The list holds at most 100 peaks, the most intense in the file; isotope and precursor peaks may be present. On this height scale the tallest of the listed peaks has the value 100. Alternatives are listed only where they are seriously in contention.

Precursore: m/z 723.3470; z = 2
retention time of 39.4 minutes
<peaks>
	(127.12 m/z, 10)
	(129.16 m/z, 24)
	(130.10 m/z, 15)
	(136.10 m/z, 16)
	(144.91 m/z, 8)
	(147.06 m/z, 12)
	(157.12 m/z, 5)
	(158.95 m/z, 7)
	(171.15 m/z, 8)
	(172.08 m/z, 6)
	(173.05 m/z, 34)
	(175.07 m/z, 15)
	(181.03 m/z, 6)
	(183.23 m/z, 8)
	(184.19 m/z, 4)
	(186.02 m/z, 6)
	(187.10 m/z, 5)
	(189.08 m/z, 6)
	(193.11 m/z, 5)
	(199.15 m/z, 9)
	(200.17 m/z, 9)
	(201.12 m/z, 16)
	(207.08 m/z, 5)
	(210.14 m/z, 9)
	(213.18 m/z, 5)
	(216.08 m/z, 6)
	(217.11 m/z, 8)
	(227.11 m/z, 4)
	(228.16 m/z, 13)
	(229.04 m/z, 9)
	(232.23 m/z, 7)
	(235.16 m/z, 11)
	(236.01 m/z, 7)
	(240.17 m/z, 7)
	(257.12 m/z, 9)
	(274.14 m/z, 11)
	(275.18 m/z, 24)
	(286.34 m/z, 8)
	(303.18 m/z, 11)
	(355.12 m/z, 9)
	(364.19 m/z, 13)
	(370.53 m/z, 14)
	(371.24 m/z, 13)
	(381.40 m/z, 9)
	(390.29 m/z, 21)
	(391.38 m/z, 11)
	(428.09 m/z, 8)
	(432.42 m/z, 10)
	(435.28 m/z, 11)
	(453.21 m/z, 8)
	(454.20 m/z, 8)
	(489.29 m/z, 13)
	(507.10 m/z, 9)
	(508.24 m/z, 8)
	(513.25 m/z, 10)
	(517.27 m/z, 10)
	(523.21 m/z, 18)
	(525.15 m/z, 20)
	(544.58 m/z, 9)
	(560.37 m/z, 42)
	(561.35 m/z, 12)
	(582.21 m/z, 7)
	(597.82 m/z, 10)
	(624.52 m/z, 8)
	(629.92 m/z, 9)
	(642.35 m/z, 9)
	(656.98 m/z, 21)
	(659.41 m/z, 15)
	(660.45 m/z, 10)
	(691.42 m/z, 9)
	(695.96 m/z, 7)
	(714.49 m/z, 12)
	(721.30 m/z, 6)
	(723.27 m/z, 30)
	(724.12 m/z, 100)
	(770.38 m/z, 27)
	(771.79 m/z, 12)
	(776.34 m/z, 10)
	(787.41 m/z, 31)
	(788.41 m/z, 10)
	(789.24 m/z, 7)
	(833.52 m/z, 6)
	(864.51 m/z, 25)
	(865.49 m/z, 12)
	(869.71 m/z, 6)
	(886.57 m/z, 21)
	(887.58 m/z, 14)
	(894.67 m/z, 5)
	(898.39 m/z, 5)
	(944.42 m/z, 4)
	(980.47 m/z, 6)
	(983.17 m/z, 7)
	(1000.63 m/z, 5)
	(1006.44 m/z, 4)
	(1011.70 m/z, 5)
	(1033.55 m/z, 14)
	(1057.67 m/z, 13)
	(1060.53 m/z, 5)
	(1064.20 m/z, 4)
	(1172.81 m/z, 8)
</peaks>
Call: N[+0.9840]GTDGNVQVAVDGAK (high, 98%)
Theoretical neutral mass: 1444.6794 Da
Precursor error: +0.0 ppm
Explained intensity: 29%
Protein: Phospho-2-dehydro-3-deoxyheptonate aldolase (MSMEI_2729, I7G0N8)
Taxon: Mycolicibacterium smegmatis
Neutral mass: 1444.679 Da
Stretches of unproven order: N1-G2, V7-Q8, G13-A14
Assignments: 560.37 -> y6; 173.05 -> b2; 787.41 -> y8 or b8; 275.18 -> y3; 129.16 -> y1-H2O; 390.29 -> y4; 886.57 -> y9; 659.41 -> y7; 887.58 -> y9 isotope; 489.29 -> y5; 1057.67 -> y11; 371.24 -> b4-H2O; 714.49 -> prec-H2O 2+; 147.06 -> y1; 561.35 -> y6 isotope; 274.14 -> b3; 200.17 -> y2-H2O; 642.35 -> b7-NH3; 257.12 -> b3-NH3; 1000.63 -> y10

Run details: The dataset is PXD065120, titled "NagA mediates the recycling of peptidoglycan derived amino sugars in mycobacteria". The material is from Mycolicibacterium smegmatis. Sample conditions: material: whole cells; medium: Middlebrook 7H9; time: mid-exponential phase (OD600 0.8); genotype: nagA deletion mutant. Proteins were subjected to digestion with trypsin. The experiment used Orbitrap Fusion as its mass spectrometer. Fragment masses are of low resolution, good to about 0.5 m/z.